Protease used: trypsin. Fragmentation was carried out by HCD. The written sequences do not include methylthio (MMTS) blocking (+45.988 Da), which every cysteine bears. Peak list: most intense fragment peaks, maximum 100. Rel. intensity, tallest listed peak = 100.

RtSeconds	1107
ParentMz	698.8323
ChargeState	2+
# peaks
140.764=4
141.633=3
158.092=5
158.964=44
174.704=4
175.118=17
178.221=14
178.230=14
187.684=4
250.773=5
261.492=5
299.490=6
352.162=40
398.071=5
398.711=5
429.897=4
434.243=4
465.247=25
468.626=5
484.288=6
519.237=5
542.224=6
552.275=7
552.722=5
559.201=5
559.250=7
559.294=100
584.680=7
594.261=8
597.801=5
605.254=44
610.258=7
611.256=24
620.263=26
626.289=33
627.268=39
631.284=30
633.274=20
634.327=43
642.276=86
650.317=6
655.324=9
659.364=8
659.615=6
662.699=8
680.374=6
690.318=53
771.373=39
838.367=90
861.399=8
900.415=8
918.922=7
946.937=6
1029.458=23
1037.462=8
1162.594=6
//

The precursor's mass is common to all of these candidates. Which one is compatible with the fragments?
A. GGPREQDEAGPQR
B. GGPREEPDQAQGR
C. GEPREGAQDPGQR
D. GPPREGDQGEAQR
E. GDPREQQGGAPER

Candidate B.

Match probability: 0.99
Peak identities: 158.092 y1-NH3, 175.118 y1, 519.237 b10++, 559.294 y5, 626.289 b6, 690.318 precursor-NH3++, 771.373 y7, 838.367 b8, 900.415 y8, 1029.458 y9, 1037.462 b10